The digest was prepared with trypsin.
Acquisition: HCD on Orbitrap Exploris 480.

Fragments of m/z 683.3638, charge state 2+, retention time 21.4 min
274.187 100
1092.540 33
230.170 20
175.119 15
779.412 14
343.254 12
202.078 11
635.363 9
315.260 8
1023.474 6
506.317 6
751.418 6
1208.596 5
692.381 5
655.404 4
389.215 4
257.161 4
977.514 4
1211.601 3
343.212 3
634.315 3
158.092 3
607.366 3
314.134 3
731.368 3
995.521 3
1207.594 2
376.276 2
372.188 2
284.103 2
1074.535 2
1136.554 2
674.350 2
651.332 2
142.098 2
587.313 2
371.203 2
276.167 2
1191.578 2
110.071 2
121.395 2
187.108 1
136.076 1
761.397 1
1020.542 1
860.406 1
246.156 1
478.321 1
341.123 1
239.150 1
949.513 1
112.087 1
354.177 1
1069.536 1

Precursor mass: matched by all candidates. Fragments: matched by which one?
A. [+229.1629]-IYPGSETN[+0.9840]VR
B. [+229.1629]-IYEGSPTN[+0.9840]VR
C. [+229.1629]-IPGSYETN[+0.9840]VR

Best fit: B

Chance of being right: 99%
Marked peaks: immonium R-NH3 at 112.087, immonium Y at 136.076, y1-NH3 at 158.092, y1 at 175.119, cleaved tag at 230.170, y2-NH3 at 257.161, y2 at 274.187, internal PTN[+0.9840] at 314.134, a1 at 315.260, b1 at 343.254, y3-H2O at 371.203, y3-NH3 at 372.188, y3 at 389.215, a2 at 478.321, b2 at 506.317, y5 at 587.313, a3 at 607.366, b3 at 635.363, y6 at 674.350, b4 at 692.381, y7 at 731.368, a5 at 751.418, b5-H2O at 761.397, b5 at 779.412, y8 at 860.406, a7 at 949.513, b7 at 977.514, y9 at 1023.474, b8-H2O at 1074.535, b8 at 1092.540